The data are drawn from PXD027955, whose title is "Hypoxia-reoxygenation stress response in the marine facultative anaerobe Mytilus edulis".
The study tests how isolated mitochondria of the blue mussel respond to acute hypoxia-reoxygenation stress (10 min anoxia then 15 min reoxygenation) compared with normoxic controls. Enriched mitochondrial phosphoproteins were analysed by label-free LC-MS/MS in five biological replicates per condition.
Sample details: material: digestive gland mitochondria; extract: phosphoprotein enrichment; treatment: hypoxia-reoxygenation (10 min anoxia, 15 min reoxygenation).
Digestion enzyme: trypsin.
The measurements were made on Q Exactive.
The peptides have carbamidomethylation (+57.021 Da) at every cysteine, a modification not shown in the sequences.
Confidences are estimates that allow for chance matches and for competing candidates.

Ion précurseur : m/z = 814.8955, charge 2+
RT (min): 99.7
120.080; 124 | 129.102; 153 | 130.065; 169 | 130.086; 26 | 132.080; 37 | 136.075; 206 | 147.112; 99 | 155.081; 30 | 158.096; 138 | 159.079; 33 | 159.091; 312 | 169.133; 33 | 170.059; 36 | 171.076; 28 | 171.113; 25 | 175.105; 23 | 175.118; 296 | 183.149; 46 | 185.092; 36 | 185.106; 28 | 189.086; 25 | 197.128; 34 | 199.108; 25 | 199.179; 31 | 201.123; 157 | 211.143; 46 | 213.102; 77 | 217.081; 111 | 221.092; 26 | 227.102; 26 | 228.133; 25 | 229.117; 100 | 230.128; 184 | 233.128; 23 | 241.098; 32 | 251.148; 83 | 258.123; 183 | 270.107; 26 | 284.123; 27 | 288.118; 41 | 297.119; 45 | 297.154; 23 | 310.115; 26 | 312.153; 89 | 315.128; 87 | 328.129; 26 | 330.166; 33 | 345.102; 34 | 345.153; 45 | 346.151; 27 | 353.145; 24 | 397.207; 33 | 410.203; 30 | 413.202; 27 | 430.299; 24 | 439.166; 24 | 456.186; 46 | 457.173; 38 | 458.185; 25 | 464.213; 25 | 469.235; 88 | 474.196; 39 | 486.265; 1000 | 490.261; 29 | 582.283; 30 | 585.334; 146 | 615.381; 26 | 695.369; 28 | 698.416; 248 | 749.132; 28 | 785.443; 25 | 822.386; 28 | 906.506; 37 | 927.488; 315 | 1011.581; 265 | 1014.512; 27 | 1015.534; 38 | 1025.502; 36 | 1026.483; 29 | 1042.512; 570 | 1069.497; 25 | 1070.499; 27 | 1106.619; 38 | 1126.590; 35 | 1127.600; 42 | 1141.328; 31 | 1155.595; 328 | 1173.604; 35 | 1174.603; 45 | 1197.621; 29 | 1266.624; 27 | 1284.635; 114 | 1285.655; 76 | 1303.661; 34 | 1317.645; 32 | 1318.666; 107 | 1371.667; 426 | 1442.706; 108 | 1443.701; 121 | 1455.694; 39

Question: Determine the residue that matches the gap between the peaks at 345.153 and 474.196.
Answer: A difference of 129.043 is observed; it matches glutamate (E), residue mass 129.043.

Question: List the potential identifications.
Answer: WASEIDNDLVPVDR 99%

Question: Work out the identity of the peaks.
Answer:
159.091,imm. W
169.133,VP-CO internal
175.118,y1
189.086,SE-CO internal
197.128,VP internal
201.123,ID-CO internal
217.081,SE internal
229.117,ID internal
230.128,a2
258.123,b2
270.107,ASE-H2O internal
288.118,ASE internal
312.153,PVD internal
330.166,SEI internal
345.102,DND internal
345.153,b3
456.186,b4-H2O
458.185,IDND internal
469.235,y4-NH3
474.196,b4
486.265,y4
585.334,y5
698.416,y6
927.488,y8
1042.512,y9
1155.595,y10
1266.624,y11-H2O
1284.635,y11
1371.667,y12
1442.706,y13
1443.701,y13 13C

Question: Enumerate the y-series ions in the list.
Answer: y1, y4, y5, y6, y8, y9, y10, y11, y12 and y13.